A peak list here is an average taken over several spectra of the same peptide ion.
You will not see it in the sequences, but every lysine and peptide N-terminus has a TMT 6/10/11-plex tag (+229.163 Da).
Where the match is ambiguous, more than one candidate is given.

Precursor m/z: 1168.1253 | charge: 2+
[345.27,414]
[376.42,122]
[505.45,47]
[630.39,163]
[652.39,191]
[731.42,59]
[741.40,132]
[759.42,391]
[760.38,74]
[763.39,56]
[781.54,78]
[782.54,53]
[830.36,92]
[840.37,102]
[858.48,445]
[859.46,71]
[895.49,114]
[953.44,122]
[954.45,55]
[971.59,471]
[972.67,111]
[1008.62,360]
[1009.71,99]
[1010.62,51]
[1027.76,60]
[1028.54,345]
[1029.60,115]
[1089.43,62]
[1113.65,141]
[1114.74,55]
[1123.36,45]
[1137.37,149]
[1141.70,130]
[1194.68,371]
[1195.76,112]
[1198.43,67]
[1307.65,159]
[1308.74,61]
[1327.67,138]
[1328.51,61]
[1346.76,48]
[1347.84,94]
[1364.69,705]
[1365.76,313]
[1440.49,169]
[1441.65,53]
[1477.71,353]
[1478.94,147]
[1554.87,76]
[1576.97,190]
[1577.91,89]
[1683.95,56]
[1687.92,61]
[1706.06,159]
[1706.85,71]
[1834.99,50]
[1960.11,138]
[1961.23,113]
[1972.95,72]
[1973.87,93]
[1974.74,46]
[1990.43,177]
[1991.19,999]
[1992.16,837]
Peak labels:
b1 345.27
y1 376.42
y2 505.45
b4 630.39
y3 652.39
a5 731.42
b5-H2O 741.40
b5 759.42
b5 M+1 760.38
y4-H2O 763.39
y4 781.54
a6 830.36
b6-H2O 840.37
b6 858.48
b6 M+1 859.46
y5 895.49
b7-H2O 953.44
b7 971.59
b7 M+1 972.67
y6 1008.62
y6 M+1 1009.71
b8 1028.54
b8 M+1 1029.60
a9 1113.65
y7 1137.37
b9 1141.70
y8 1194.68
y8 M+1 1195.76
y9 1307.65
y9 M+1 1308.74
b11 1327.67
b11 M+1 1328.51
y10-H2O 1346.76
y10-NH3 1347.84
y10 1364.69
y10 M+1 1365.76
y11 1477.71
b13 1554.87
y12 1576.97
y12 M+1 1577.91
b14 1683.95
y13-H2O 1687.92
y13 1706.06
y14 1834.99
b16 1960.11
b16 M+1 1961.23
y16-H2O 1972.95
y16-H2O M+1 1973.87
y16 1991.19
y16 M+1 1992.16
Leading candidate: N[Deamidated]GVEEVLGLGELNEFEK
Chance of being right: 99%
Lower-ranked matches: nothing close
PTMs: deamidation on N1
Explained intensity: 90%
Order not fixed by the main ion series: G2-V3

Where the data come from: Taxon: Zea mays. Fragmentation: CID. Fragments were measured at unit resolution, so match them within 0.5 m/z.